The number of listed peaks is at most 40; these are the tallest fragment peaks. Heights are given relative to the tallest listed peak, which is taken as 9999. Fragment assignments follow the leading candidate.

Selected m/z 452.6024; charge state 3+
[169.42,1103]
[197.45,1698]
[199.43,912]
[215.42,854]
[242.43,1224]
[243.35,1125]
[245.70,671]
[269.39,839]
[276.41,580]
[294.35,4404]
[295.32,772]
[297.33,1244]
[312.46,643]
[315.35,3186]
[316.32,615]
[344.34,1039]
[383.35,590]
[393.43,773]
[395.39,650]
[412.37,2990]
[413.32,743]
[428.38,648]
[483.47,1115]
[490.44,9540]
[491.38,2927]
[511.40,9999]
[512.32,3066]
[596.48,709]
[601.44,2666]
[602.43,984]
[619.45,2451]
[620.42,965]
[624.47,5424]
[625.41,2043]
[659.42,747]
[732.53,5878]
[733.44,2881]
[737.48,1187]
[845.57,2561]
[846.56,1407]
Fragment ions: 294.35 is y2, 393.43 is y3, 197.45 is y3^2+, 490.44 is y4, 245.70 is y4^2+, 619.45 is y5, 732.53 is y6, 845.57 is y7, 315.35 is b3, 412.37 is b4, 511.40 is b5, 624.47 is b6, 737.48 is b7, 276.41 is y2-H2O, 601.44 is y5-H2O, 297.33 is b3-H2O, 395.39 is b4-NH3, 413.32 is b4 13C, 491.38 is y4 13C, 512.32 is b5 13C, 620.42 is y5 13C, 625.41 is b6 13C, 733.44 is y6 13C, 846.56 is y7 13C
Assignment: KADPVILEPVFK (prob. 0.99)
Chemical formula: C65H106N14O17; Calculated monoisotopic mass: 1354.7860 Da; Matched intensity: 83%; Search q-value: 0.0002

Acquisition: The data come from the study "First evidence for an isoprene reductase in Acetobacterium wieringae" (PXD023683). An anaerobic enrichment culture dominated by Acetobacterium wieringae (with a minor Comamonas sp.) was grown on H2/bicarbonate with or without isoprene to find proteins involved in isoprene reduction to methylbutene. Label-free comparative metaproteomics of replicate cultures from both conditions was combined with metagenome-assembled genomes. Pooled cell aggregates bead-beaten, 30 kDa filter washed, FASP with DTT/iodoacetamide and trypsin; nanoLC C18 30 min gradient, Orbitrap Fusion Lumos positive ESI data-dependent acquisition, label-free. Sample conditions: organism: enrichment culture (Acetobacterium wieringae and Comamonas sp.); material: cells; medium: H2/bicarbonate minimal medium; treatment: no isoprene; time: 10 days. The digest was prepared with trypsin. How were the spectra acquired? On Orbitrap Fusion Lumos, using HCD. The fragment scans are low resolution (about ±0.5 m/z).